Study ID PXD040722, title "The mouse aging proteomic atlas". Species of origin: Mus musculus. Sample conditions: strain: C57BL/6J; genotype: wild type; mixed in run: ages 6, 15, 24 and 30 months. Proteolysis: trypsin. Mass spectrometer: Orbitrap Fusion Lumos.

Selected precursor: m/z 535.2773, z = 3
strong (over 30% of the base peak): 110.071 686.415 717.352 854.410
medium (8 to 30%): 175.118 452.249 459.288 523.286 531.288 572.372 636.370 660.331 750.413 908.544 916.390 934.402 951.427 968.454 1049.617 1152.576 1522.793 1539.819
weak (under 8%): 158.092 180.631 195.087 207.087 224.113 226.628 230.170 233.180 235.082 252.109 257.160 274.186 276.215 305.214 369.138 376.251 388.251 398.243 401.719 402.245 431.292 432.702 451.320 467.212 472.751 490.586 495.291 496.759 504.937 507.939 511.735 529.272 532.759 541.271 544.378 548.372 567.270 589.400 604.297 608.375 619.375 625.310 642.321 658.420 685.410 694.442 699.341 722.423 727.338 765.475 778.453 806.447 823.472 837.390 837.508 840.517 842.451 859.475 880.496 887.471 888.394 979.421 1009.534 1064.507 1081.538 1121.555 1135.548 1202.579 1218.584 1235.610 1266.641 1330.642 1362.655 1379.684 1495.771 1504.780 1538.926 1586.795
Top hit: [TMTpro]-M[Oxidation]ALNHGEEQVR
Confidence: 99%
Modifications: a TMTpro tag on the N-terminus and oxidation on M1
Chemical formula: C60[13C]7H111N19[15N]2O22S
Share of listed intensity explained: 68%
Backbone bonds with an ion: 10 of 10
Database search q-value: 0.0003
From protein: Bisphosphoglycerate mutase (Bpgm, P15327)
Organism: Mus musculus
Precursor neutral mass: 1602.810 Da
Peak identities: 175.118 (y1), 274.186 (y2), 402.245 (y3), 531.288 (y4), 660.331 (y5), 717.352 (y6), 854.410 (y7), 968.454 (y8), 1081.538 (y9), 541.271 (y9(2+)), 1152.576 (y10), 452.249 (b1), 523.286 (b2), 636.370 (b3), 750.413 (b4), 887.471 (b5), 472.751 (b6(2+)), 1202.579 (b8), 1330.642 (b9), 158.092 (y1-NH3), 257.160 (y2-NH3), 642.321 (y5-H2O), 699.341 (y6-H2O), 837.390 (y7-NH3), 951.427 (y8-NH3), 1064.507 (y9-NH3), 532.759 (y9-NH3(2+)), 1135.548 (y10-NH3), 459.288 (b2-CH4SO), 572.372 (b3-CH4SO), 686.415 (b4-CH4SO), 823.472 (b5-CH4SO), 880.496 (b6-CH4SO), 1009.534 (b7-CH4SO), 1266.641 (b9-CH4SO), 495.291 (a2), 608.375 (a3), 722.423 (a4), 859.475 (a5), 529.272 (precursor-H2O(3+)), 195.087 (internal HG), 224.113 (internal NH-CO), 252.109 (internal NH), 110.071 (immonium H), 305.214 (intact tag)